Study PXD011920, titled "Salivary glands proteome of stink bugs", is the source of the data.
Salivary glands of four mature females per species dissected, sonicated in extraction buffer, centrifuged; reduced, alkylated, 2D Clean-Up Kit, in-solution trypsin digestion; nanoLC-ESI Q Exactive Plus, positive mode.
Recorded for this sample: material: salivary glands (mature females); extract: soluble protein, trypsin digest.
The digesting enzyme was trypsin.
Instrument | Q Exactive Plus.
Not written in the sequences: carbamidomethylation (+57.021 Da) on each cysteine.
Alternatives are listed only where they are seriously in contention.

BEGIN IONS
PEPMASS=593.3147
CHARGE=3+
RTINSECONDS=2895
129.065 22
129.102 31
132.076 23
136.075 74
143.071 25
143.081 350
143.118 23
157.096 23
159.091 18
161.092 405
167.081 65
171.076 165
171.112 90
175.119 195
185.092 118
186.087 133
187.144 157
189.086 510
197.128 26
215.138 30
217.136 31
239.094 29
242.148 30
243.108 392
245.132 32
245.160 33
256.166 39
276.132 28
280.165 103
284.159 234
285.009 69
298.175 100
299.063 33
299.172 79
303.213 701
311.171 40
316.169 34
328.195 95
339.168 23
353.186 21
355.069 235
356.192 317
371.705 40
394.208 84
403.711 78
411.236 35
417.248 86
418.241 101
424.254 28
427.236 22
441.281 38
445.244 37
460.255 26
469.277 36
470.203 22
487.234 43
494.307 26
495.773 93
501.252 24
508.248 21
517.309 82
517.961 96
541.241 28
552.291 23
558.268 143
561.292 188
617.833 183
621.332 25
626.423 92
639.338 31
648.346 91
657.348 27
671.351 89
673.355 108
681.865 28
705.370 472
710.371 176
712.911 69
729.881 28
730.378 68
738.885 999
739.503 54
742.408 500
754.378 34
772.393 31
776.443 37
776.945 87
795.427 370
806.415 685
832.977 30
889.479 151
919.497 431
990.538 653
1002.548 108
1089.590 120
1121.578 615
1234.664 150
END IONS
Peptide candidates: {"STIGGQIMALTGMVDKR": 0.99}
Modifications: none
Formula: C74H132N22O24S2
Matched intensity: 71%
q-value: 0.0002
Neutral mass: 1776.922 Da
Marked peaks: 143.12 [internal IG-28] | 161.09 [a2] | 171.08 [b2-18] | 171.11 [internal IG] | 175.12 [y1] | 186.09 [internal GQ] | 187.14 [internal TI-28] | 189.09 [b2] | 197.13 [internal TI-18] | 215.14 [internal TI] | 217.14 [internal IM-28] | 242.15 [internal QI] | 243.11 [internal GGQ] | 245.13 [internal IM] | 284.16 [b3-18] | 299.17 [internal GQI] | 303.21 [y2] | 316.17 [y5-17^2] | 353.19 [y6^2] | 356.19 [internal IGGQ] | 403.71 [y7^2] | 418.24 [y3] | 460.26 [y8^2] | 495.77 [y9^2] | 517.31 [y4] | 552.29 [y10-18^2] | 561.29 [y10^2] | 617.83 [y11^2] | 639.34 [b7-18] | 648.35 [y5] | 657.35 [b7] | 673.36 [y12-17^2] | 681.87 [y12^2] | 705.37 [y6] | 710.37 [y13^2] | 729.88 [y14-18^2] | 730.38 [y14-17^2] | 738.89 [y14^2] | 795.43 [y15^2] | 806.42 [y7] | 919.50 [y8] | 990.54 [y9] | 1121.58 [y10] | 1234.66 [y11]